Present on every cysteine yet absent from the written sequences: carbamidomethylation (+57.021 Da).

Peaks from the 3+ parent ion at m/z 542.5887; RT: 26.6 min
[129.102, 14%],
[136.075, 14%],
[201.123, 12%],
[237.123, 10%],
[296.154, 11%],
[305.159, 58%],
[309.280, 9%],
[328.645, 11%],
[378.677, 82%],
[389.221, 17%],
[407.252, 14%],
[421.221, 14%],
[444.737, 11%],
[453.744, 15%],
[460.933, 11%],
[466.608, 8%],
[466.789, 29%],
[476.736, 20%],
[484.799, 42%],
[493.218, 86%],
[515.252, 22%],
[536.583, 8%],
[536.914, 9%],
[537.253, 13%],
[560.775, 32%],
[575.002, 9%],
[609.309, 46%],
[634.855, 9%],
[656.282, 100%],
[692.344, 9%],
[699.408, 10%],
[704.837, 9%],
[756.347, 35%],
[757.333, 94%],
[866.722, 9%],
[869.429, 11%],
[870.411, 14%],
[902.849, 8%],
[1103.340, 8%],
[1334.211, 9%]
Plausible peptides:
  RHLSDM[+15.9949]LTYGCTR | very strong, 99%
Bonds covered: 6 of 12
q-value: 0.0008
Source protein: Elongator complex protein 3 (ELP3, Q9H9T3)
Position in protein: 230-242
Taxon: Homo sapiens
Stretches of unproven order: R1-L3, S4-D5, G10-R13
Ions assigned:
| m/z | ion |
|---|---|
| 136.075 | immonium Y |
| 201.123 | LS internal |
| 296.154 | b5-18(2+) |
| 305.159 | b5(2+) |
| 328.645 | y5(2+) |
| 378.677 | b6(2+) |
| 407.252 | b3 |
| 476.736 | b8-18(2+) |
| 493.218 | y4 |
| 536.583 | prec-18(3+) |
| 536.914 | prec-17(3+) |
| 537.253 | prec-17(3+) iso1 |
| 609.309 | b5 |
| 656.282 | y5 |
| 692.344 | b6-64 |
| 756.347 | b6 |
| 757.333 | y6 |
| 869.429 | b7 |
| 870.411 | y7 |

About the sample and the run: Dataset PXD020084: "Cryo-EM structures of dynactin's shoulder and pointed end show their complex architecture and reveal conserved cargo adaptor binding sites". Organism(s): Homo sapiens. Sample details: run type: fraction series; material: purified dynactin complex from brain; treatment: BS3 crosslinking; dose: 1.5 mM BS3; time: 2 hours crosslinking at 4 °C; extract: strong cation exchange crosslink enrichment; fraction: SCX fractions 24-27. The proteins underwent trypsin digestion. The peptides were measured on Orbitrap Fusion Lumos.